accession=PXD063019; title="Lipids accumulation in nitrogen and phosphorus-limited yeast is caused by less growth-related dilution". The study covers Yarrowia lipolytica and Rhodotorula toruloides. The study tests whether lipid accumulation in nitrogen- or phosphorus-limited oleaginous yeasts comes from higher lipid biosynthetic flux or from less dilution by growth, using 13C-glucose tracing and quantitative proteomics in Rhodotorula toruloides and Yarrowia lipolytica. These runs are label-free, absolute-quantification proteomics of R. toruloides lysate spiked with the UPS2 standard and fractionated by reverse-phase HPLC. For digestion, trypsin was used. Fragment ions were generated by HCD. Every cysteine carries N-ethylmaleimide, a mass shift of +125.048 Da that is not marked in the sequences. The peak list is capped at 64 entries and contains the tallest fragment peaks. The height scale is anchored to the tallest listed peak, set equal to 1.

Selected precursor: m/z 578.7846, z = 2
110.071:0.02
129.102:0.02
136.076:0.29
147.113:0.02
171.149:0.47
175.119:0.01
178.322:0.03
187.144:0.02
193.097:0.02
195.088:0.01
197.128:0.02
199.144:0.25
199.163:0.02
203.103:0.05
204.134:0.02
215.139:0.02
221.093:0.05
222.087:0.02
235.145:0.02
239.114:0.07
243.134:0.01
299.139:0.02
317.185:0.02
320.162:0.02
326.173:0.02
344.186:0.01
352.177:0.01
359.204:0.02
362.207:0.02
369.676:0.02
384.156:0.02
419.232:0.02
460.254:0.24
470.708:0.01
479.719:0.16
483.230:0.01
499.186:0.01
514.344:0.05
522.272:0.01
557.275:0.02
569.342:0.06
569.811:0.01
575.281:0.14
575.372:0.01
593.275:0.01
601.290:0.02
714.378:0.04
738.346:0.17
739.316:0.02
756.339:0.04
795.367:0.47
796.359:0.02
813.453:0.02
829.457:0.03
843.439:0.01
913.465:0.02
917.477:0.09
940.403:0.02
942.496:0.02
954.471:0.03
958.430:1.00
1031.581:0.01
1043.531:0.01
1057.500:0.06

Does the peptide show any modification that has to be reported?
None.

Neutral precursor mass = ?
Take the m/z, subtract 1.00728, multiply what remains by 2, and you get 1155.555 Da.

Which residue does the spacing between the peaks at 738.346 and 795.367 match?
The residue mass of glycine (G) is 57.021, which matches the gap of 57.021.

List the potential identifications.
VVYGYDTRPS (0.99)

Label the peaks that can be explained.
203.10: y2 | 359.20: y3 | 460.25: y4 | 575.28: y5 | 738.35: y6 | 369.68: y6++ | 795.37: y7 | 958.43: y8 | 479.72: y8++ | 1057.50: y9 | 199.14: b2 | 362.21: b3 | 419.23: b4 | 954.47: b8 | 557.28: y5-H2O | 171.15: a2 | 193.10: internal-YG-CO | 221.09: internal-YG | 320.16: internal-VYG | 384.16: internal-YGY | 499.19: internal-YGYD | 136.08: imm(Y)

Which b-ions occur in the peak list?
b2, b3, b4 and b8.

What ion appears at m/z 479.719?
mz=479.719; ion=y8++; description=the last 8 residues (YGYDTRPS), charge 2+